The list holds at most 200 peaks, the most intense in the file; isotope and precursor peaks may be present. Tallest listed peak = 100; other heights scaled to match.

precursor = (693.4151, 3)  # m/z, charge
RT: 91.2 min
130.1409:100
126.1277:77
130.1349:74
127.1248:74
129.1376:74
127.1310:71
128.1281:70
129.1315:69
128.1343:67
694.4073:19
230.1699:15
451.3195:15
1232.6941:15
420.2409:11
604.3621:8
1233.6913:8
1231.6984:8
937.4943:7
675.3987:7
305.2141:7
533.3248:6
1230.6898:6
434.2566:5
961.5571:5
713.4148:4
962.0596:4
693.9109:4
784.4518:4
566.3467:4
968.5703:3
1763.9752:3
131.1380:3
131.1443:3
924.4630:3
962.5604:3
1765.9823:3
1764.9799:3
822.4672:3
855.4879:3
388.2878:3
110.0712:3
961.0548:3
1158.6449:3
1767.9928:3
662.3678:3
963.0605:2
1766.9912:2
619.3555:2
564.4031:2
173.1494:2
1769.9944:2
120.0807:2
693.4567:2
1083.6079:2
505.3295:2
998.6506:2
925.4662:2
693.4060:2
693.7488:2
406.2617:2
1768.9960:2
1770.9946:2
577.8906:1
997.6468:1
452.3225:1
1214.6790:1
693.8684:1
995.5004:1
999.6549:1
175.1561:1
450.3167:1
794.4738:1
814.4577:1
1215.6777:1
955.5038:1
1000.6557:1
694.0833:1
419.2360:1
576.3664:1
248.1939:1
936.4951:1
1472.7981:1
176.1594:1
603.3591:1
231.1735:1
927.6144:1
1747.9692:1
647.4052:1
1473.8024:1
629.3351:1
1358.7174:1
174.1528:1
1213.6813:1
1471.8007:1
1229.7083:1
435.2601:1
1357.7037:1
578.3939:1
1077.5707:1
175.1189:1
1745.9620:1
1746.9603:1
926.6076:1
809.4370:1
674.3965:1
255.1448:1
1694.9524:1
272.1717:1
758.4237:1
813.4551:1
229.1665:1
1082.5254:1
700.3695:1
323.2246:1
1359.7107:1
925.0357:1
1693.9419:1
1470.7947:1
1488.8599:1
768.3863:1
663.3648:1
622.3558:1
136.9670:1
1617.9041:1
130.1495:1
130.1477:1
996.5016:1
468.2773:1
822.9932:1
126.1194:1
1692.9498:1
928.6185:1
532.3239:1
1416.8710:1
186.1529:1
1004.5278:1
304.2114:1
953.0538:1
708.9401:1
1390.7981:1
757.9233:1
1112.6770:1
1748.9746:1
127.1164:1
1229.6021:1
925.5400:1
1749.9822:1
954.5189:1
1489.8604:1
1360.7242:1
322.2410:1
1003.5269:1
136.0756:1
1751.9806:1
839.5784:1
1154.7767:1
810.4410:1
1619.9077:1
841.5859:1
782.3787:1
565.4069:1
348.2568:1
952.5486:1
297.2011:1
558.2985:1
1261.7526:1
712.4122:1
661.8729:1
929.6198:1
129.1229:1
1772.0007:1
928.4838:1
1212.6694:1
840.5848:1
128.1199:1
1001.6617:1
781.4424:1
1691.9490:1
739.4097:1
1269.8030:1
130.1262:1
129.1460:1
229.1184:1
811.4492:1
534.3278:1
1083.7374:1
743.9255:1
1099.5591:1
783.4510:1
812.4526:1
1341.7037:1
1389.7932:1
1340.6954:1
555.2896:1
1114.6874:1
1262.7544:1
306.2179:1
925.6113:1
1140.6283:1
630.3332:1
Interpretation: [+304.2071]-EVEFDASK[+304.2071]IK[+304.2071]
Certainty: high
Other contenders: none in contention
Mods: a TMTpro tag on the N-terminus, a TMTpro tag on K8 and a TMTpro tag on K10; Theoretical neutral mass: 2077.2241 Da; Error: -0.3 ppm; Bonds covered: 9 of 9; Protein match: Myosin light chain 3 (MYL3, P08590)
Peaks accounted for:
y1 451.3195
y2 564.4031
y4 1083.7374
y5 1154.7767
y5^2 577.8906
y6 1269.8030
y7 1416.8710
y7^2 708.9401
y9^2 822.9932
b1 434.2566
b2 533.3248
b3 662.3678
b4 809.4370
b5 924.4630
b6 995.5004
b7 1082.5254
b8^2 757.9233
b9^2 814.4577
a1 406.2617
a2 505.3295
a4 781.4424
imm. F 120.0807
whole tag 305.2141
tag reporter 126.1194
tag reporter 126.1277
tag reporter 127.1248
tag reporter 127.1310
tag reporter 128.1281
tag reporter 128.1343
tag reporter 129.1315
tag reporter 129.1376
tag reporter 130.1349
tag reporter 130.1409
tag reporter 130.1477
tag reporter 131.1380
tag reporter 131.1443
whole tag iso1 306.2179
b1 iso1 435.2601
y1 iso1 452.3225
b2 iso1 534.3278
y2 iso1 565.4069
y5^2 iso1 578.3939
b8^2 iso1 758.4237
b4 iso1 810.4410
b4 iso2 811.4492
b4 iso3 812.4526
b5 iso1 925.4662
b6 iso1 996.5016
Likely also present: [+304.2071]-DLAAFDK[+304.2071]/2 at m/z 694.41, with y2 566.3467, b3 604.3621, b4 675.3987, y3 713.4148, y4 784.4518, b5 822.4672, y5 855.4879, b6 937.4943, y6 968.5703

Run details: The sample was taken from Homo sapiens. The digestion used trypsin. Mass spectrometer Orbitrap Exploris 480, fragmentation HCD.